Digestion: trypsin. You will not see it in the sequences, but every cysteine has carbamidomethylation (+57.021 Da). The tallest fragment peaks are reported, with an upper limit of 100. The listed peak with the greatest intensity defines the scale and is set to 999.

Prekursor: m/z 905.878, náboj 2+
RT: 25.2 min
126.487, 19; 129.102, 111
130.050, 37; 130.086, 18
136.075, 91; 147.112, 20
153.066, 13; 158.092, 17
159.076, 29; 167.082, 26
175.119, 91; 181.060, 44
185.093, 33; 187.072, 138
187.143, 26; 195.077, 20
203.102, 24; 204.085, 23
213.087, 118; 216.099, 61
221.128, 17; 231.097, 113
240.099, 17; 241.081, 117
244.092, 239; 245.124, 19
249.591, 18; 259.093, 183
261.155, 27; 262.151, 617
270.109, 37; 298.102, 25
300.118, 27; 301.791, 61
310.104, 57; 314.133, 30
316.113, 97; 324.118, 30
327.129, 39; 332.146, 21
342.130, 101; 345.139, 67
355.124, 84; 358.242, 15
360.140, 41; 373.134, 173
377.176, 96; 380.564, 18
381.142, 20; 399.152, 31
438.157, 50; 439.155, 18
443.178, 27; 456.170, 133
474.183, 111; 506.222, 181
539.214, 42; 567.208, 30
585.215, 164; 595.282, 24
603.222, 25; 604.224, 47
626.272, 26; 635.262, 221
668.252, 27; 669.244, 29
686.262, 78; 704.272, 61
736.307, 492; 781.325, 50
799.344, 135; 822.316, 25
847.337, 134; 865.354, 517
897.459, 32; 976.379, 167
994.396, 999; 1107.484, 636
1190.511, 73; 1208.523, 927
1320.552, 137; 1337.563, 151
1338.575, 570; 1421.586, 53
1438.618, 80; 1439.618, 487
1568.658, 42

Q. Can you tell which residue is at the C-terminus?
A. Arginine (R).

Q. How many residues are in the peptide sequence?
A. A total of 16 residues.

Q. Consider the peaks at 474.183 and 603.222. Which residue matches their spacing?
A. Peak-to-peak difference 129.039; matches glutamate (E), residue mass 129.043.

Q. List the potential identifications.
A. GGEETETLEETEEDSR [secure]

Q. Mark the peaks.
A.
- y1+, 175.119
- y2+, 262.151
- y3+, 377.176
- y4+, 506.222
- y5+, 635.262
- y6+, 736.307
- y7+, 865.354
- y8+, 994.396
- y9+, 1107.484
- y10+, 1208.523
- y11+, 1337.563
- y12+, 1438.618
- b3+, 244.092
- b4+, 373.134
- b5+, 474.183
- b6+, 603.222
- b7+, 704.272
- y1-NH3+, 158.092
- y2-NH3+, 245.124
- y7-H2O+, 847.337
- y8-H2O+, 976.379
- y10-H2O+, 1190.511
- y11-NH3+, 1320.552
- y12-NH3+, 1421.586
- b4-H2O+, 355.124
- b5-H2O+, 456.170
- b6-H2O+, 585.215
- b7-H2O+, 686.262
- b8-H2O+, 799.344
- a3+, 216.099
- a4+, 345.139
- int GE-CO, 159.076
- int GE, 187.072
- int ET-CO, 203.102
- int ET-H2O, 213.087
- int ET, 231.097
- int EE-H2O, 241.081
- int EE, 259.093
- int GEE-H2O, 298.102
- int TET-H2O, 314.133
- int GEE, 316.113
- int TET, 332.146
- int EET-H2O, 342.130
- int EET, 360.140

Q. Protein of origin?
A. D-3-phosphoglycerate dehydrogenase (SMACR_03452, A0A8S8ZXM4), residues 603 to 618.

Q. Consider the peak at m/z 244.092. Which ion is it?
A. m/z 244.092, ion b3+, the first 3 residues (GGE), charge 1+.